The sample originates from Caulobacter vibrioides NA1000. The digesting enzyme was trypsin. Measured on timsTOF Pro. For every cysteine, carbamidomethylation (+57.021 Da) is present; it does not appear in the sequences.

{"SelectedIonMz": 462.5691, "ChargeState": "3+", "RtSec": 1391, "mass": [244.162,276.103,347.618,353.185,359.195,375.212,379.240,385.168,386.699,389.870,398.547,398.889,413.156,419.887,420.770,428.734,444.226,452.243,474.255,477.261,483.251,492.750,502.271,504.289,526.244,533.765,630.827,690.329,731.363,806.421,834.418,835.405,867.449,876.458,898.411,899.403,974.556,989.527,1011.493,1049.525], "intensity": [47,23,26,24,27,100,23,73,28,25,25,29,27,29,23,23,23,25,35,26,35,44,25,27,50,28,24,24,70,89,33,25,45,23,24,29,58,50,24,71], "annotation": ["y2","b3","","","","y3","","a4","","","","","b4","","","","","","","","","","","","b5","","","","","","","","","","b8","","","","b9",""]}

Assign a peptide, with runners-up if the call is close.
GAM(ox)HLKDELMPK
Confidence: 0.95

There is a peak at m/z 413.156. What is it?
The peak at m/z 413.156 comes from b4, that is, the first 4 residues (GAMH), charge 1+.

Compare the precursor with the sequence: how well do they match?
Error in ppm: +0.8 (calculated m/z 462.5687).

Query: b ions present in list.
b3, b4, b5, b8 and b9.